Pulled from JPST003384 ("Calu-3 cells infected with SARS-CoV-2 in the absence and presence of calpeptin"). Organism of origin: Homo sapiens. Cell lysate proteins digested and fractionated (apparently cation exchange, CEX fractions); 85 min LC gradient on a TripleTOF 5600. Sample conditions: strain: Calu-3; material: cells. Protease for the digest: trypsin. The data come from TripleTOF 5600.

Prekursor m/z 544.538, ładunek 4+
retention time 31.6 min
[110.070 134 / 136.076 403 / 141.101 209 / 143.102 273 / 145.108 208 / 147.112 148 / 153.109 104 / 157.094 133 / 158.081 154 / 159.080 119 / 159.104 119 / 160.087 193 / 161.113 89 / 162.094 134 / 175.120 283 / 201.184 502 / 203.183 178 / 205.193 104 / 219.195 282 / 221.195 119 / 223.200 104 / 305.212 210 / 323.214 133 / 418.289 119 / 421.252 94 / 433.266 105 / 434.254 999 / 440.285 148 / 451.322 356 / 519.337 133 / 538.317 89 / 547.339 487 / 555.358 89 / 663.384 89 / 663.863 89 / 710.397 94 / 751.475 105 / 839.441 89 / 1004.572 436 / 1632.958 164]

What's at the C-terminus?
Arginine, i.e. R.

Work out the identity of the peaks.
136.076,immonium Y
175.120,y1
305.212,cleaved tag
434.254,b1
519.337,a2
538.317,y7(2+)
547.339,b2
710.397,b3
839.441,b4
1004.572,y6

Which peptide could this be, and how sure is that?
[iTRAQ8plex]-EIYENM[Oxidation]APGENK[iTRAQ8plex]R
Confidence in the match: high

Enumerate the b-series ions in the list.
b1, b2, b3 and b4.